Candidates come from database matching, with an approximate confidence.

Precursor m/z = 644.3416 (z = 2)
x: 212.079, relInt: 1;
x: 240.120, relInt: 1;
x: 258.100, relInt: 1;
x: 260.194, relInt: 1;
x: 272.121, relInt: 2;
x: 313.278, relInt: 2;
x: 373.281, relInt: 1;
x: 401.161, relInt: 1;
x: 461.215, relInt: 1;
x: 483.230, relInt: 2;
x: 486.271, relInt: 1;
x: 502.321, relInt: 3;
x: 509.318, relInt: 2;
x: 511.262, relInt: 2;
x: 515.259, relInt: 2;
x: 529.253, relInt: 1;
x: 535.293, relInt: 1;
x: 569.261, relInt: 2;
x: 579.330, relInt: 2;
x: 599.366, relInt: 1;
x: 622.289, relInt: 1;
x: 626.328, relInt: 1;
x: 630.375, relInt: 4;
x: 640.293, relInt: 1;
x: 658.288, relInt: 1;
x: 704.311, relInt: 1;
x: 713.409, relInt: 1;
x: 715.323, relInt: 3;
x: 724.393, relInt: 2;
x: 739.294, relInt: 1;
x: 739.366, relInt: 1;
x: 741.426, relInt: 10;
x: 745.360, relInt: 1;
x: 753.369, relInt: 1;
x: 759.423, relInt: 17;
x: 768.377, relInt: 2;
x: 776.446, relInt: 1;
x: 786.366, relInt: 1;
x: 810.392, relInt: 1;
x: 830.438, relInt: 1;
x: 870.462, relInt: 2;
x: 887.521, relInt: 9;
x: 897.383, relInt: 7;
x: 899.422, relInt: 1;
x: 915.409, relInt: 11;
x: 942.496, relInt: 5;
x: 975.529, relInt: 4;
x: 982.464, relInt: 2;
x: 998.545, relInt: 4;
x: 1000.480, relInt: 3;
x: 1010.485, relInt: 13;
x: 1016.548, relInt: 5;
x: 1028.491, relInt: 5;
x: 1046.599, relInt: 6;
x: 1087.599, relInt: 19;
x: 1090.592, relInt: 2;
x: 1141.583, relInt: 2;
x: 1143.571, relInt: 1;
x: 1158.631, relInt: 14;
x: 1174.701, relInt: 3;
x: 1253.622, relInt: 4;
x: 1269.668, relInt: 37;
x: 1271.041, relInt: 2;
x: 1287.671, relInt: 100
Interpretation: EAAEKEQELLK (prob. 0.99)
PTMs: none; Elemental formula: C55H94N14O21; Calculated mass: 1286.6718 Da; Precursor mass error: -2.4 ppm; Matched intensity: 67%; Backbone bonds with an ion: 10 of 10; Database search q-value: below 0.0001; Taxon: Homo sapiens; Observed mass: 1286.669 Da; Order not shown by the fragments: none
Assigned peaks: y2 at 260.194 | y3 at 373.281 | y4 at 502.321 | y5 at 630.375 | y6 at 759.423 | y7 at 887.521 | y8 at 1016.548 | y9 at 1087.599 | y10 at 1158.631 | b3 at 272.121 | b4 at 401.161 | b5 at 529.253 | b7 at 786.366 | b8 at 915.409 | b9 at 1028.491 | b10 at 1141.583 | y6-H2O at 741.426 | y8-H2O at 998.545 | y9-H2O²⁺ at 535.293 | b6-H2O at 640.293 | b8-H2O at 897.383 | b9-H2O at 1010.485 | precursor at 1287.671

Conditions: The sample was prepared from Homo sapiens. Sample conditions: material: esophageal biopsy. Digestion protease: trypsin. The data come from timsTOF Pro 2.